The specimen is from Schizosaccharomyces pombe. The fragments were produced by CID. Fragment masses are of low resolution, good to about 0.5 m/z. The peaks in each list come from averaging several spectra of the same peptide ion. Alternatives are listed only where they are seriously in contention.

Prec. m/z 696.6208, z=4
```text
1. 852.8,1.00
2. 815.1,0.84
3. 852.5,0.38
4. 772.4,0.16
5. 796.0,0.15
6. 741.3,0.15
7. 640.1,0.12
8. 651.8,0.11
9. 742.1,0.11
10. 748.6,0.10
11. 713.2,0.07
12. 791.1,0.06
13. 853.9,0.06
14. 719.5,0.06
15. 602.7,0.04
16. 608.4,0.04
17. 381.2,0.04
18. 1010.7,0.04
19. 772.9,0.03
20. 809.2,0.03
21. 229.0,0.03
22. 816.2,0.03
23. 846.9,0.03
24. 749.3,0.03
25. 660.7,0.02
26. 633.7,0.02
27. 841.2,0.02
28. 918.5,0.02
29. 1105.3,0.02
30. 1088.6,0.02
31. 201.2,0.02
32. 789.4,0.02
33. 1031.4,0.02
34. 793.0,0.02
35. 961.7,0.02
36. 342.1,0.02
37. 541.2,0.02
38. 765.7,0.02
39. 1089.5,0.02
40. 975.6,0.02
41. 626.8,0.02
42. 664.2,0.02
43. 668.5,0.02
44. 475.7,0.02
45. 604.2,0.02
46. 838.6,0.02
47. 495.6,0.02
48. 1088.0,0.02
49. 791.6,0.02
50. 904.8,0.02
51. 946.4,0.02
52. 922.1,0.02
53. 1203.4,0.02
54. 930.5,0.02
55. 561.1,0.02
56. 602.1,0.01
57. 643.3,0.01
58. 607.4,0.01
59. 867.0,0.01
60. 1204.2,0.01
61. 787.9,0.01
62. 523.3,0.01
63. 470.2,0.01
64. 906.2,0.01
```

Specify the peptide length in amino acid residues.
Number of residues: 26.

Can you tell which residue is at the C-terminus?
Lysine, written K.

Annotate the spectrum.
{"y13^2+": 741.3, "y14^2+ +V": 791.1, "y19^3+": 719.5, "y20^3+ +S": 748.6, "y21^3+ +A": 772.4, "y22^3+ +A": 796.0, "y23^3+ +G": 815.1, "y24^3+ +L": 852.8, "b2 +DI": 229.0, "b13^2+": 651.8, "y7-18": 789.4, "a2": 201.2}

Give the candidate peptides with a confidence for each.
DILGAASHPIEVVGPYIEDEAIIPHK 0.99